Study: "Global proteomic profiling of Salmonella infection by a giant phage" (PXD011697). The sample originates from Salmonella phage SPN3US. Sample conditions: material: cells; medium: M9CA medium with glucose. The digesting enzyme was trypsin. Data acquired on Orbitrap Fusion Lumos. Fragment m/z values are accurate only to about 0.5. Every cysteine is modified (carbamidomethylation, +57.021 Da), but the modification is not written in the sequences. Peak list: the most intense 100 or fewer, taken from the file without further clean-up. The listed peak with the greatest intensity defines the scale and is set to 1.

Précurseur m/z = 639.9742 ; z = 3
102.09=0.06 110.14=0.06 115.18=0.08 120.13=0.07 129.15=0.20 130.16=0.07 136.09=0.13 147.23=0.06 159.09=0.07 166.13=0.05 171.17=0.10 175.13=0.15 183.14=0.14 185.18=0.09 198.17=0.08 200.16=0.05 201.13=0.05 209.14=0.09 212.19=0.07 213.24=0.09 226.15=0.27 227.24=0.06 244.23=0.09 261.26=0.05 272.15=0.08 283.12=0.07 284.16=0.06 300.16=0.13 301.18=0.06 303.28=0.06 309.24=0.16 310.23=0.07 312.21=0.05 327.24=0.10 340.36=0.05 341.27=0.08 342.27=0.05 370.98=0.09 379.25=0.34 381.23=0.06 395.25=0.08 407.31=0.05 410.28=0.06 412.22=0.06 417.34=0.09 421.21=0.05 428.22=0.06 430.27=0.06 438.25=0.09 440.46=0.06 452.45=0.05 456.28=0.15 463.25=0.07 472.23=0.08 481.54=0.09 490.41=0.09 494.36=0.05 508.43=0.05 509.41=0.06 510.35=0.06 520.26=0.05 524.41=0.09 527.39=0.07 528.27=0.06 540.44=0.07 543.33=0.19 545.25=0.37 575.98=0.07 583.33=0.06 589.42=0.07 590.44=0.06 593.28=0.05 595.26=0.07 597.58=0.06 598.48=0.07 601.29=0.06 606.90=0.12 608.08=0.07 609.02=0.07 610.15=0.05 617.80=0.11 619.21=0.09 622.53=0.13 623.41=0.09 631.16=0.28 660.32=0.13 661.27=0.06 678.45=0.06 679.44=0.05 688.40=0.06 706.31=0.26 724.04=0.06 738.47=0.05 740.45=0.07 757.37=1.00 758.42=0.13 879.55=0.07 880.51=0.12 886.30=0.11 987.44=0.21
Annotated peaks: 175.13 (y1 +R), 417.34 (y3 +QN), 209.14 (y3++), 545.25 (y4 +Q), 660.32 (y5 +D), 757.37 (y6 +P), 379.25 (y6++), 886.30 (y7 +E), 987.44 (y8 +T), 494.36 (y8++), 606.90 (y10++ +PQ), 244.23 (b2 +DK), 430.27 (b3 +W), 543.33 (b4 +L), 706.31 (b5 +Y), 226.15 (b2-H2O), 412.22 (b3-H2O), 272.15 (y2-NH3 or b4++), 136.09 (imm Y), 159.09 (imm W), 661.27 (y5 isotope), 758.42 (y6 isotope)
Peptide: DKWLYPQTEPDQQNR
P(correct): 0.99
Theoretical neutral mass: 1916.9017 Da; Backbone bonds with an ion: 11 of 14; Measured neutral mass: 1916.901 Da